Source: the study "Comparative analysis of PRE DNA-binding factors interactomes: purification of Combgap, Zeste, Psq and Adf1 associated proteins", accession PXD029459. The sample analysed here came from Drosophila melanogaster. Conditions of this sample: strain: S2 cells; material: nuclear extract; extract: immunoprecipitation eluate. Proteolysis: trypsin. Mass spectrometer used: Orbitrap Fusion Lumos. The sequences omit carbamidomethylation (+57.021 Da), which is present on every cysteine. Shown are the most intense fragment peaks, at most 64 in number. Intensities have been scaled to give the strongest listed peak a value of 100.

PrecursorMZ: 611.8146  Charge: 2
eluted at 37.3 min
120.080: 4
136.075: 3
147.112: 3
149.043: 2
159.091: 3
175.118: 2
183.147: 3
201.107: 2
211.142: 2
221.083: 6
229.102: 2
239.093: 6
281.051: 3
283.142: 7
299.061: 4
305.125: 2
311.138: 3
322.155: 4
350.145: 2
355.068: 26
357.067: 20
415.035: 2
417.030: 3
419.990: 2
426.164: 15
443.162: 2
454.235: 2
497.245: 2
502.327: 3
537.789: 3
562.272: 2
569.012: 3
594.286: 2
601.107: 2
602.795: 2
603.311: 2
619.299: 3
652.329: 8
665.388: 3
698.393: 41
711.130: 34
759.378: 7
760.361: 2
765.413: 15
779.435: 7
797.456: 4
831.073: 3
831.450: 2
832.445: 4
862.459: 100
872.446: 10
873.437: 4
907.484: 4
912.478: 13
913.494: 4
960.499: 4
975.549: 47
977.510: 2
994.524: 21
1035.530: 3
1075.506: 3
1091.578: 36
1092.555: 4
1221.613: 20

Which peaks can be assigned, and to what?
  175.118 y_1+ +R
  502.327 y_4+ +TIL
  665.388 y_5+ +Y
  779.435 y_6+ +N
  907.484 y_7+ +Q
  994.524 y_8+ +S
  1091.578 y_9+ +P
  229.102 b_2+ +MP
  977.510 y_8-NH3+
  537.789 y_9-NH3++
  201.107 a_2+
  602.795 p-H2O++
  603.311 p-NH3++
  136.075 Y immonium

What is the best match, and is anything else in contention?
MPSQNYTILR (0.90)

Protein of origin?
Protein ref(2)P (ref(2)P, P14199), residues 25 to 34.

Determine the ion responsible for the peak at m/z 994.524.
m/z 994.524 is identified as y_8+, representing the last 8 residues (SQNYTILR), charge 1+.

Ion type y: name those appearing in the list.
y1, y4, y5, y6, y7, y8 and y9.

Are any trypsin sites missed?
It has none.